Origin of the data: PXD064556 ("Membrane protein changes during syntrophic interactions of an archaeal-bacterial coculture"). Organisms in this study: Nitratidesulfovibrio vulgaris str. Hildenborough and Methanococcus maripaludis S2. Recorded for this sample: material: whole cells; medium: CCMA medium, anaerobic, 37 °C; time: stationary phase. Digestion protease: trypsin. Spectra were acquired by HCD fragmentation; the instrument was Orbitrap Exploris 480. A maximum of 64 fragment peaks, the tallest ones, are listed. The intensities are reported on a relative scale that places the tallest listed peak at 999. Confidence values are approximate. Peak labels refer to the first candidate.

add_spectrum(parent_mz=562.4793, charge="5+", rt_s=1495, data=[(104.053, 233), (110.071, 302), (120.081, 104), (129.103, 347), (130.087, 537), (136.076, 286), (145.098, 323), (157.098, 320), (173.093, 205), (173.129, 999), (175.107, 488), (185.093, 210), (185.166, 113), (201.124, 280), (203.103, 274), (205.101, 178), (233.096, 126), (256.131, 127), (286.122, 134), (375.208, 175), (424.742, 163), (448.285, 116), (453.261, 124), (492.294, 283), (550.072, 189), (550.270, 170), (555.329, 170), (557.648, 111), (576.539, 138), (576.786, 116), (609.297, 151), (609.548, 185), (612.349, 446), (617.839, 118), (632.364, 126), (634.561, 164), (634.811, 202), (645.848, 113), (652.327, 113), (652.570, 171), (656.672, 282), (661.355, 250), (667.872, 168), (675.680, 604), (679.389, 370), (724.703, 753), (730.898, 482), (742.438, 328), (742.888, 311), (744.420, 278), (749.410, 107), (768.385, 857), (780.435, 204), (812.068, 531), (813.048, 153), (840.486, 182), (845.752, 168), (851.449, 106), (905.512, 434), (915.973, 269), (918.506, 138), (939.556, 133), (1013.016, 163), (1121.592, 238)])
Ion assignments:
492.294	y4
742.438	y6
632.364	y10++
667.872	y11++
851.449	y14++
915.973	y15++
656.672	y16+++
1013.016	y17++
675.680	y17+++
724.703	y18+++
768.385	y19+++
812.068	y20+++
845.752	y21+++
203.103	b2
185.093	b2-H2O
256.131	b3-H2O
175.107	a2
104.053	imm. M
110.071	imm. H
120.081	imm. F
Candidate sequences: {"TTATMMFGHEETHAHRLDHLFAVR": "high, 99%"}
PTMs: none
Chemical formula: C122H186N38O35S2
Theoretical neutral mass: 2807.3384 Da
Precursor mass error: +7.7 ppm
Explained intensity: 38%
Cleavages seen: 13 of 23
Protein match: Cyclic dehypoxanthine futalosine synthase (mqnC, Q727U7)
Location: 226-249
Protein's organism: Nitratidesulfovibrio vulgaris
Looks chimeric with: KVGLLDVDVHGPSVPR, charge 3, m/z 563.32; its peaks: y5 555.329, y6 612.349, y7 749.410, b8 840.486, b9 939.556